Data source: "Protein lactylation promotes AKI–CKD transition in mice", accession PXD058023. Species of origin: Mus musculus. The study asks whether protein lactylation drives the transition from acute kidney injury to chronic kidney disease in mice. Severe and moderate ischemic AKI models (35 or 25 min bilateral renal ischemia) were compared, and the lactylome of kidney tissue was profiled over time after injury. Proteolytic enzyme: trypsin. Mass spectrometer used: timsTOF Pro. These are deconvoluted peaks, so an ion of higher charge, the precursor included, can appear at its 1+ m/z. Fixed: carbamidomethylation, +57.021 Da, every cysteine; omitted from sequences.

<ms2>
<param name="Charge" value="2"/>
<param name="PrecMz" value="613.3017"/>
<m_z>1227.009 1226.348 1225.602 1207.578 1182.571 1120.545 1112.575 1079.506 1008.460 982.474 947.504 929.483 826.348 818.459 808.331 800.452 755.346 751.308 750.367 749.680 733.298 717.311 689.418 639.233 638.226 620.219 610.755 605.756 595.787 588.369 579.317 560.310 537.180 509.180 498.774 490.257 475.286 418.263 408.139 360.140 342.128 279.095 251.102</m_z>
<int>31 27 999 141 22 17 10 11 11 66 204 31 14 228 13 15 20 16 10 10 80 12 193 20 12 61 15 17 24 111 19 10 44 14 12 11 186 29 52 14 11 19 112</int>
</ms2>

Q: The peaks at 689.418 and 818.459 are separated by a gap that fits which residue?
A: The match is glutamate (E): gap 129.041, residue mass 129.043.

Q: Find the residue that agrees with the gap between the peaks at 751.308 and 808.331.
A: Gap: 57.023 | Match: glycine (G) | Residue mass: 57.021

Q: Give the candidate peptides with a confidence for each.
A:
1. DYEETIGK(+72.02)AK, 0.90

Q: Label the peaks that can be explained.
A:
- y(3)+, 418.26
- y(4)+, 475.29
- y(5)+, 588.37
- y(6)+, 689.42
- y(7)+, 818.46
- y(8)+, 947.50
- b(2)+, 279.10
- b(3)+, 408.14
- b(4)+, 537.18
- b(5)+, 638.23
- b(6)+, 751.31
- b(7)+, 808.33
- b(8)+, 1008.46
- b(9)+, 1079.51
- y(7)-H2O+, 800.45
- y(8)-H2O+, 929.48
- b(5)-H2O+, 620.22
- b(6)-H2O+, 733.30
- a(2)+, 251.10
- int. EET-H2O, 342.13
- int. EET, 360.14

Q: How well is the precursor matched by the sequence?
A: By calculation the m/z is 613.3010, which means an error of +1.2 ppm.